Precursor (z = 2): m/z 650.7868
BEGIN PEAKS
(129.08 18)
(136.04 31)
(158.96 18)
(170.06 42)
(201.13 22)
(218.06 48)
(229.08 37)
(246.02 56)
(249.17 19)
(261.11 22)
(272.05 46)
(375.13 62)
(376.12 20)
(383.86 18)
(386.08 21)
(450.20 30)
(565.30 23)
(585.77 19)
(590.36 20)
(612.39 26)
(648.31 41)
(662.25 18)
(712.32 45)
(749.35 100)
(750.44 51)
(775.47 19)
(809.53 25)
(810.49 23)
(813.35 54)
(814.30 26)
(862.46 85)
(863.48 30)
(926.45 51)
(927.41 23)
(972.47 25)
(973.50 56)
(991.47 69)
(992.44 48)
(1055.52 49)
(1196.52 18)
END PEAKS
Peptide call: NMELTFDQM(+15.99)R
Posterior probability: 99%
Other contenders: none
Modifications: oxidation on M9
Calculated monoisotopic mass: 1299.5588 Da
Mass error: +0.2 ppm
Intensity explained: 36%
Cleavages seen: 6 of 9
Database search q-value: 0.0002
Observed mass: 1299.559 Da
Residues the ladder does not order: N1-M2, Q8-R10
Peak identities:
- 450.20: y3
- 565.30: y4
- 712.32: y5
- 813.35: y6
- 926.45: y7
- 1055.52: y8
- 246.02: b2
- 375.13: b3
- 229.08: b2-NH3
- 218.06: a2
- 376.12: b3+i
- 814.30: y6+i
- 927.41: y7+i

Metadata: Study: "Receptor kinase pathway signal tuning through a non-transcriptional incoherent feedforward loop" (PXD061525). The sample was prepared from Arabidopsis thaliana. Sample details: treatment: CLE45 peptide; material: roots; dose: 20 nM; time: 3 h treatment; extract: anti-GFP immunoprecipitate, gel lane 15-250 kDa. Proteins were proteolysed with trypsin. Measured on Orbitrap Fusion. MS2 resolution: low (0.5 m/z tolerance).